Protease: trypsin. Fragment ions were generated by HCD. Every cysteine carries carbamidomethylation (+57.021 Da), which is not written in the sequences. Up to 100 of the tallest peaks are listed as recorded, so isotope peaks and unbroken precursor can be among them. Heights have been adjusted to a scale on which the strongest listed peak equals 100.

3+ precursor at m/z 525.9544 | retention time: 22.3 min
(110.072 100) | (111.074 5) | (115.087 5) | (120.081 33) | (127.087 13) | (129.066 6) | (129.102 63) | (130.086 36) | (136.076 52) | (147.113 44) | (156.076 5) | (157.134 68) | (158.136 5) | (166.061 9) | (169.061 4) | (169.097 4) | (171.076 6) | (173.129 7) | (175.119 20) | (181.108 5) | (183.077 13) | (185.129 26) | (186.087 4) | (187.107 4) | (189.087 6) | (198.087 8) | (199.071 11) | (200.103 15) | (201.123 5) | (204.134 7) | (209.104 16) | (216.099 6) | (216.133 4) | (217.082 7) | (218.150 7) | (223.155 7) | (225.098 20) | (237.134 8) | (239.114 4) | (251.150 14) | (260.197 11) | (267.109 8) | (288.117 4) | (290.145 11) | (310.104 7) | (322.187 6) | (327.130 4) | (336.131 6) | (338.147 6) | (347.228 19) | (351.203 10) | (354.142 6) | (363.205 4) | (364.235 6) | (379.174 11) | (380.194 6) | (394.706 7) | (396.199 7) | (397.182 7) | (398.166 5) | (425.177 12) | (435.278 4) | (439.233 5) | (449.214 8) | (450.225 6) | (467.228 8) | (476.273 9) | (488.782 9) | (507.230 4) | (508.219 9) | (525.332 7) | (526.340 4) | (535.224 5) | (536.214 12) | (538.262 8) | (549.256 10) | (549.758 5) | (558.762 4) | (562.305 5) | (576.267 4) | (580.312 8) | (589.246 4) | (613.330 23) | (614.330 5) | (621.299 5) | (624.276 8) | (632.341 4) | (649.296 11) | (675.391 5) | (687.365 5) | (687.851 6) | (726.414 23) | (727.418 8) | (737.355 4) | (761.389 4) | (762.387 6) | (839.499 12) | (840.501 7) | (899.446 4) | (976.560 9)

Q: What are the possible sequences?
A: LAQSEAHIIHESLK, probability 99%

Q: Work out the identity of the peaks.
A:
147.113 y1
260.197 y2
347.228 y3
476.273 y4
613.330 y5
726.414 y6
839.499 y7
976.560 y8
488.782 y8(2+)
632.341 y11(2+)
185.129 b2
737.355 b7
129.102 y1-H2O
130.086 y1-NH3
580.312 y10-NH3(2+)
687.365 y12-H2O(2+)
687.851 y12-NH3(2+)
157.134 a2
288.117 int SEA
322.187 int AHI
336.131 int HES-H2O
338.147 int EAH
354.142 int HES
364.235 int HII
380.194 int IHE
425.177 int SEAH
467.228 int IHES
110.072 imm. H
111.074 imm. H 13C
158.136 a2 13C
614.330 y5 13C
727.418 y6 13C
840.501 y7 13C

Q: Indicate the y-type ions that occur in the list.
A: y1, y2, y3, y4, y5, y6, y7, y8 and y11.

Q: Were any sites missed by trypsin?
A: No, none.

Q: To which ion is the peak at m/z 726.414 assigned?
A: Peak at m/z 726.414, assigned y6: the last 6 residues (IHESLK), charge 1+.

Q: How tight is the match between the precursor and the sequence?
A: Error -0.2 ppm vs. calculated m/z 525.9545.